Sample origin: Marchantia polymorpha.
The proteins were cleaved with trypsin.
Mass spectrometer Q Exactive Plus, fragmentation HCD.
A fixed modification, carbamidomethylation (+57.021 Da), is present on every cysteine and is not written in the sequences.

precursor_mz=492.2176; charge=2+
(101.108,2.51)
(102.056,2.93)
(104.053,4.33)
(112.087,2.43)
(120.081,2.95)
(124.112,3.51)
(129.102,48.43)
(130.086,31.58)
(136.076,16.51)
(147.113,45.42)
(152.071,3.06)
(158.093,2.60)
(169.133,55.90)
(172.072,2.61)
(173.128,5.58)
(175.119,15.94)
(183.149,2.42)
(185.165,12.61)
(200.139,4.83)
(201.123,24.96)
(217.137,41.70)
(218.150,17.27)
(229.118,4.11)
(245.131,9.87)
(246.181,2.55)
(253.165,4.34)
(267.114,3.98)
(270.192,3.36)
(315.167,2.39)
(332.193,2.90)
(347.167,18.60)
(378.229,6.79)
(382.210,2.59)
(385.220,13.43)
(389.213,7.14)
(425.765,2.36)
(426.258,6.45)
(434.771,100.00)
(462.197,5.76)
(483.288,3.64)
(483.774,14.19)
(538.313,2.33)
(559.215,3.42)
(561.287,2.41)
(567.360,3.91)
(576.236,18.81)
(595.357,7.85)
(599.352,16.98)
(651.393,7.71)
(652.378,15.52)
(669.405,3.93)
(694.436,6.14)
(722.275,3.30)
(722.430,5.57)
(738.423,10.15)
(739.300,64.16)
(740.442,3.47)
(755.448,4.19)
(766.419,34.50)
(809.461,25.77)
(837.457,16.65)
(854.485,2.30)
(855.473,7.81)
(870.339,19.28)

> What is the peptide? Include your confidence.
1. LMYNDGDR, probability 0.99

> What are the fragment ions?
175.119 = y1 | 347.167 = y3 | 462.197 = y4 | 576.236 = y5 | 739.300 = y6 | 870.339 = y7 | 245.131 = b2 | 158.093 = y1-NH3 | 559.215 = y5-NH3 | 722.275 = y6-NH3 | 217.137 = a2 | 104.053 = imm(M) | 112.087 = imm(R-NH3) | 136.076 = imm(Y)

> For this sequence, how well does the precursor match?
Computed m/z 492.2162, giving +2.9 ppm error.

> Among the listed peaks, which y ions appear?
y1, y3, y4, y5, y6 and y7.

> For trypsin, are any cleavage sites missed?
Missed sites: 0.

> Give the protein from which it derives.
Metallo-beta-lactamase domain-containing protein (Mp_3g10830, A0AAF6AZH6), residues 541 to 548 (shared; other genes: 1).